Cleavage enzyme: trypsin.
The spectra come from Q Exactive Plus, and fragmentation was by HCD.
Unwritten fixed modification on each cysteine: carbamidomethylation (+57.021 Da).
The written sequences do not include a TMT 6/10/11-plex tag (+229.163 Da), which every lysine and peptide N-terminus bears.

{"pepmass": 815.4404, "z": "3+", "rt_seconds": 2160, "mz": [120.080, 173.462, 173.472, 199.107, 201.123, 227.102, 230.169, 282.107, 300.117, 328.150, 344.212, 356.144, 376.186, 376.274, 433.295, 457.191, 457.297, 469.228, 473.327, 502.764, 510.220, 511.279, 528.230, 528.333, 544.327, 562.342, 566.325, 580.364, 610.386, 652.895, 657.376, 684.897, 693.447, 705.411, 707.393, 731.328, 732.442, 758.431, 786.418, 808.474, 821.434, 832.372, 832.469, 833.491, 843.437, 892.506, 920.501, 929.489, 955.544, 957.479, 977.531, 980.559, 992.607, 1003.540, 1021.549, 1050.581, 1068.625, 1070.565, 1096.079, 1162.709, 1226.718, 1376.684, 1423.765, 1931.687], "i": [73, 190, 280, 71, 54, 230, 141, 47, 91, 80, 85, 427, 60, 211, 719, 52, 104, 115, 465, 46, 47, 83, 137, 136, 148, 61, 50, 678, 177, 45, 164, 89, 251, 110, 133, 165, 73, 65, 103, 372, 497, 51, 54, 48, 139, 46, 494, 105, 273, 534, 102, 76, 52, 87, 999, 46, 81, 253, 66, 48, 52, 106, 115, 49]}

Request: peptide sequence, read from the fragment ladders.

The neutral mass calculated from the precursor m/z 815.4404 and charge 3+ is 2443.299 Da.

y ions: C-terminus first, starting mass water plus a proton (19.018):
y1 376.274: +357.256 = K(+229.16)
y2 433.295: +57.021 = G
y3 580.364: +147.069 = F
y4 693.447: +113.083 = L/I
y5 808.474: +115.027 = D
y6 955.544: +147.070 = F
y7 1068.625: +113.081 = L/I
y? 1423.765: +355.140 = a stretch that the mass alone does not identify
MH+ - last y ion: 1020.54 = a stretch that the mass alone does not identify

The b ladder begins at 1.007 (a proton) and is read from the N-terminus:
b1 344.212: +343.205 = N with the terminal +229.16
b2 457.297: +113.085 = L/I
b3 544.327: +87.030 = S
b4 707.393: +163.066 = Y
b5 821.434: +114.041 = N
b6 920.501: +99.067 = V
b7 1021.549: +101.048 = T
b? 1376.684: +355.135 = a stretch that the mass alone does not identify

These singly charged ions give only part of the sequence: NLSYNVT[gap 355.135]LFDLFGK. L = Leu or Ile.

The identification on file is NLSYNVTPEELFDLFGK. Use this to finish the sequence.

355.135 Da is PEE, whose residues add up to 355.138.
The whole peptide comes to 2443.304 Da, against 2443.299 measured.

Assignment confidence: 99%
Matched peaks: 376.274 is y(1); 433.295 is y(2); 580.364 is y(3); 693.447 is y(4); 808.474 is y(5); 955.544 is y(6); 1068.625 is y(7); 1423.765 is y(10); 344.212 is b(1); 457.297 is b(2); 544.327 is b(3); 707.393 is b(4); 821.434 is b(5); 920.501 is b(6); 1021.549 is b(7); 1376.684 is b(10); 1003.540 is b(7)-H2O; 892.506 is a(6); 199.107 is internal-TP; 201.123 is internal-LS; 227.102 is internal-PE; 328.150 is internal-TPE; 356.144 is internal-PEE; 376.186 is internal-LFD; 457.191 is internal-TPEE; 469.228 is internal-PEEL; 731.328 is internal-PEELFD; 120.080 is Imm-F; 230.169 is cleaved tag
Looks chimeric with: NIAEEGNIPDSLDFFAAGLSM(ox)IVHPK [z=4] - 473.327 is y(2); 528.333 is b(3); 610.386 is y(3); 657.376 is b(4); 786.418 is b(5); 843.437 is b(6); 957.479 is b(7); 1070.565 is b(8)